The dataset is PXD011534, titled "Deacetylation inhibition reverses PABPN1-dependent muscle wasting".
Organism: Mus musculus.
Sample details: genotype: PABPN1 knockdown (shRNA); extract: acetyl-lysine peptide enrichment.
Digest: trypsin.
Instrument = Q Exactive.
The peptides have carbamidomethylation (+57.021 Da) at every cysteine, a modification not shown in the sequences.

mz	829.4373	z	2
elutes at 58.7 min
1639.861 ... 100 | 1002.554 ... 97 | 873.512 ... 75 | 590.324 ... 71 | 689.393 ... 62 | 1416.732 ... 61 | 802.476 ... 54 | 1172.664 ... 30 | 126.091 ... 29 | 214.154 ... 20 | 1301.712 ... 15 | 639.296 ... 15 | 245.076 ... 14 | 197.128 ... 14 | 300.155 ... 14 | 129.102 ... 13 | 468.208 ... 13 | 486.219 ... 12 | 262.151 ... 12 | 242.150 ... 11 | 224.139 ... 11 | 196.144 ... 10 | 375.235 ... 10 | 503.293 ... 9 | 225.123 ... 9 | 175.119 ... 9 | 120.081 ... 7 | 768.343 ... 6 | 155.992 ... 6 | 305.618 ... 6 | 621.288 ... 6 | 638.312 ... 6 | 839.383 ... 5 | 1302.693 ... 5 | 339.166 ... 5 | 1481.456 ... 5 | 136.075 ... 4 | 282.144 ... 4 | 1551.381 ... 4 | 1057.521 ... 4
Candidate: QLDEK[+42.0106]EALVSQLSR (confidence 99%)
PTMs: acetylation on K5 | Molecular formula: C70H120N20O26 | Monoisotopic mass: 1656.8683 Da | Mass error: -5.0 ppm | Matched intensity: 79% | Cleavages seen: 12 of 13 | Protein: Myosin-2 (Myh2, G3UW82) | Protein's organism: Mus musculus | Measured neutral mass: 1656.860 Da
Matched peaks:
1639.861 ... 100 = unassigned | 1002.554 ... 97 = y9 | 873.512 ... 75 = y8 | 590.324 ... 71 = y5 | 689.393 ... 62 = y6 | 1416.732 ... 61 = y12 | 802.476 ... 54 = y7 | 1172.664 ... 30 = y10 | 126.091 ... 29 = imm. K(ac)-NH3 | 214.154 ... 20 = a2 | 1301.712 ... 15 = y11 | 639.296 ... 15 = b5-NH3 | 245.076 ... 14 = int. DE | 197.128 ... 14 = unassigned | 300.155 ... 14 = int. EK[+42.0106] | 129.102 ... 13 = unassigned | 468.208 ... 13 = b4-H2O | 486.219 ... 12 = b4 | 262.151 ... 12 = y2 | 242.150 ... 11 = b2 | 224.139 ... 11 = b2-H2O | 196.144 ... 10 = unassigned | 375.235 ... 10 = y3 | 503.293 ... 9 = y4 | 225.123 ... 9 = b2-NH3 | 175.119 ... 9 = y1 | 120.081 ... 7 = unassigned | 768.343 ... 6 = b6-NH3 | 155.992 ... 6 = unassigned | 305.618 ... 6 = unassigned | 621.288 ... 6 = unassigned | 638.312 ... 6 = b5-H2O | 839.383 ... 5 = b7-NH3 | 1302.693 ... 5 = unassigned | 339.166 ... 5 = b3-H2O | 1481.456 ... 5 = unassigned | 136.075 ... 4 = unassigned | 282.144 ... 4 = int. EK[+42.0106]-H2O | 1551.381 ... 4 = unassigned | 1057.521 ... 4 = unassigned